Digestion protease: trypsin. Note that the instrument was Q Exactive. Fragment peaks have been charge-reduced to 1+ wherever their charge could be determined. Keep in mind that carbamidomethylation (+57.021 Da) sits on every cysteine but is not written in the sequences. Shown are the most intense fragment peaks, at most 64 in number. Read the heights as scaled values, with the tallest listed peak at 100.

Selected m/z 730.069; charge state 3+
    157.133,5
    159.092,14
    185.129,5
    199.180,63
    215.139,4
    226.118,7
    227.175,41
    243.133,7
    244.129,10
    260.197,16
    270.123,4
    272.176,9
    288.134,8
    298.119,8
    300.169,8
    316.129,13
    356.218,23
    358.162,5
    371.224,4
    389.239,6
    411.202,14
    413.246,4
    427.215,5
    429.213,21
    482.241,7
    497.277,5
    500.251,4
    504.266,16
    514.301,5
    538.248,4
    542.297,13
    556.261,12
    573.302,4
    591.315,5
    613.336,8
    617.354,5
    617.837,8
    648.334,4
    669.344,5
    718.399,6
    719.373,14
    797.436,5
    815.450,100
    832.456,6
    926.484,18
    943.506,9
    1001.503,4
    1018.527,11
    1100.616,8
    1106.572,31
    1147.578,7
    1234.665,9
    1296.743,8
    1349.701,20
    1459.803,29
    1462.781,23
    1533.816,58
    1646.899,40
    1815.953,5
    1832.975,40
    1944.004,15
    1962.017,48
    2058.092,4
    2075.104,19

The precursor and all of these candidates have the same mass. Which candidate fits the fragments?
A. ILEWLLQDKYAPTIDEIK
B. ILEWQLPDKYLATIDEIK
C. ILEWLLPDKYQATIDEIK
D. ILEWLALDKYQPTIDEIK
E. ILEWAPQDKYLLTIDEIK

D, ILEWLALDKYQPTIDEIK. The matched b and y ions number 14 for A, 12 for B, 13 for C, 20 for D and 13 for E.

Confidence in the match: confident, 99%
Peak assignments: y(7) at 815.450, a(2) at 199.180, y(13) at 1533.816, y(16) at 1962.017, b(2) at 227.175, y(15) at 1832.975, y(14) at 1646.899, y(9) at 1106.572, b(3) at 356.218, y(12) at 1462.781, internal-LEW at 429.213, y(11) at 1349.701, y(17) at 2075.104, y(8)-NH3 at 926.484, y(4) at 504.266, y(2) at 260.197, y(16)-H2O at 1944.004, internal-LEW-H2O at 411.202, imm W at 159.092, internal-EW at 316.129, b(4) at 542.297, internal-PTIDE at 556.261, internal-DK at 244.129, y(10) at 1234.665, internal-WL-CO at 272.176, y(8) at 943.506, internal-EW-CO at 288.134, y(10)^2 at 617.837, internal-EW-H2O at 298.119, internal-WL at 300.169, internal-LE at 243.133, internal-QP at 226.118, y(3) at 389.239, y(6) at 718.399, internal-PTIDEI at 669.344, y(7)-H2O at 797.436, internal-LA at 185.129, internal-PTID at 427.215, internal-LA-CO at 157.133, a(4) at 514.301, y(5) at 617.354, y(15)-NH3 at 1815.953, internal-IDE at 358.162, internal-EWLA at 500.251, internal-TI at 215.139, y(17)-NH3 at 2058.092, y(3)-H2O at 371.224